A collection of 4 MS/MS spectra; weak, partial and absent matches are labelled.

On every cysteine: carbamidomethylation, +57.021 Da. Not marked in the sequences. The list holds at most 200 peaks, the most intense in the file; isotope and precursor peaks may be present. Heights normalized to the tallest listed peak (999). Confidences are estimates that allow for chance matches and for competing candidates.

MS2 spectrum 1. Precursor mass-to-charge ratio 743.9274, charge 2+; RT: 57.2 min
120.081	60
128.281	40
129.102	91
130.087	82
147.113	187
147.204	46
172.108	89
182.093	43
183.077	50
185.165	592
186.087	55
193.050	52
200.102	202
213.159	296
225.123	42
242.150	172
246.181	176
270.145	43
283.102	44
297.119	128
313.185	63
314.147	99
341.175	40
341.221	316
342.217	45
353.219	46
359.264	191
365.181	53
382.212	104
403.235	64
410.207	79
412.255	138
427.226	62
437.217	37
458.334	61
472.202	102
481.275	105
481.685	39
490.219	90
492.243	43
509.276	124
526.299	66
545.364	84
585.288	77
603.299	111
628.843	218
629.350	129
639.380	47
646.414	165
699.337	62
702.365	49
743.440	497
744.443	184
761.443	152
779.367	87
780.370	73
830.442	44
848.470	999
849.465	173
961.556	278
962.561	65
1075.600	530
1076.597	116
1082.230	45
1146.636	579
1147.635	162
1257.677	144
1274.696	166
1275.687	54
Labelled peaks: y1+ +K (147.113), y2+ +V (246.181), y3+ +I (359.264), y4+ +V (458.334), y5+ +S (545.364), y6+ +T (646.414), y7+ +D (761.443), y8+ +S (848.470), y9+ +I (961.556), y9++ (481.275), y10+ +N (1075.600), y11+ +A (1146.636), y12+ +Q (1274.696), b2+ +VL (213.159), b3+ +Q (341.221), b4+ +A (412.255), b5+ +N (526.299), b6+ +I (639.380), y1-H2O+ (129.102), y1-NH3+ (130.087), y12-NH3+ (1257.677), y12-H2O++ (628.843), b5-NH3+ (509.276), a2+ (185.165), int(QA-CO) (172.108), int(AN) (186.087), int(QA) (200.102), int(LQ) (242.150), int(LQA) (313.185), int(QAN) (314.147), y12-H2O++ M+1 (629.350), y9+ M+1 (962.561), y10+ M+1 (1076.597), y11+ M+1 (1147.635)
Candidates, best first:
#1 VLQANISDTSVIVK (very high, 99%)
Theoretical neutral mass: 1485.8403 Da
Observed mass: 1485.840 Da

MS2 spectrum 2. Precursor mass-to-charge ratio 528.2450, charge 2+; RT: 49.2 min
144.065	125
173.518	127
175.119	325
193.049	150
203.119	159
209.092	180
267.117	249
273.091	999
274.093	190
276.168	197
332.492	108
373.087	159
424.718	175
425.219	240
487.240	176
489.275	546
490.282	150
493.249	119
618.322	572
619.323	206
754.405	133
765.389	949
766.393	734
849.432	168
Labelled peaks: y1+ +R (175.119), y2+ +T (276.168), y4+ +NV (489.275), y5+ +E (618.322), y6+ +F (765.389), b1+ +[Acetyl]-T (144.065), b2-H2O+ (273.091), b2-H2O+ M+1 (274.093), y4+ M+1 (490.282), y5+ M+1 (619.323), y6+ M+1 (766.393)
Candidates, best first:
#1 [Acetyl]-TM[Oxidation]FENVTR (very high, 99%)
Theoretical neutral mass: 1054.4753 Da
From protein: Gasdermin-A (GSDMA, Q96QA5)
Observed mass: 1054.475 Da

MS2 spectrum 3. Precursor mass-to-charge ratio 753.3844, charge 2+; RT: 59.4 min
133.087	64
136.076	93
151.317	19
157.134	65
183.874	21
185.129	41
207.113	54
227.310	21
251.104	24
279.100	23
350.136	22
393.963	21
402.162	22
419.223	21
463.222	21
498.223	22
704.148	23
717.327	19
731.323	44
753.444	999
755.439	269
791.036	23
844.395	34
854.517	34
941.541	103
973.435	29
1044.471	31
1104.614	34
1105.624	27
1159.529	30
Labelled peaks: y7+ (755.439), y8+ +V (854.517), y9+ +S (941.541), y10+ +Y (1104.614), b5+ (402.162), int(YS) (251.104), Imm-Y (136.076), y10+ M+1 (1105.624)
Candidates, best first:
#1 GGADTYSVPSVLSPR (high, 90%)
Theoretical neutral mass: 1504.7522 Da
From protein: Nidogen-1 (NID1, P14543)
Observed mass: 1504.754 Da

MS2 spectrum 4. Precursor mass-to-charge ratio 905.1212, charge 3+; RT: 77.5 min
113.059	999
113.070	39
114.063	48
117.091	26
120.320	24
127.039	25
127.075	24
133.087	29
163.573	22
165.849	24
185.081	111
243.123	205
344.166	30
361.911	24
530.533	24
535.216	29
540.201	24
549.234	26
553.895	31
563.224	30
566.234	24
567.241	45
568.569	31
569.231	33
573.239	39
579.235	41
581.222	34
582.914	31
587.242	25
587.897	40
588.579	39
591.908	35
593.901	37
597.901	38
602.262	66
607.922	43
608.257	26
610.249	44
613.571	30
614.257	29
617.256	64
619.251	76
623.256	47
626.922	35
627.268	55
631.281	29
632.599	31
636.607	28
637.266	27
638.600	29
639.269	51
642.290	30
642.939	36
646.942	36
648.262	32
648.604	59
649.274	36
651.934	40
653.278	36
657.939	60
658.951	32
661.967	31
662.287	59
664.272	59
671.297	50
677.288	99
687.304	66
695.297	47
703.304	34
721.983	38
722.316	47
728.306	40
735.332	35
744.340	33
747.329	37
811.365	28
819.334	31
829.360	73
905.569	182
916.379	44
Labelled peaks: none made
Candidates, best first: no confident match
Observed mass: 2712.342 Da

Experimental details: The material is from Homo sapiens. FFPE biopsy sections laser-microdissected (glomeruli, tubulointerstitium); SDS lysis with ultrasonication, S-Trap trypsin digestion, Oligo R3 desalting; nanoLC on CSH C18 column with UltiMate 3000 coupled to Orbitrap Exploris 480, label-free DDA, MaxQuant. The peptides come from proteins digested with trypsin. The measurements used Orbitrap Exploris 480 as the mass spectrometer and HCD for fragmentation.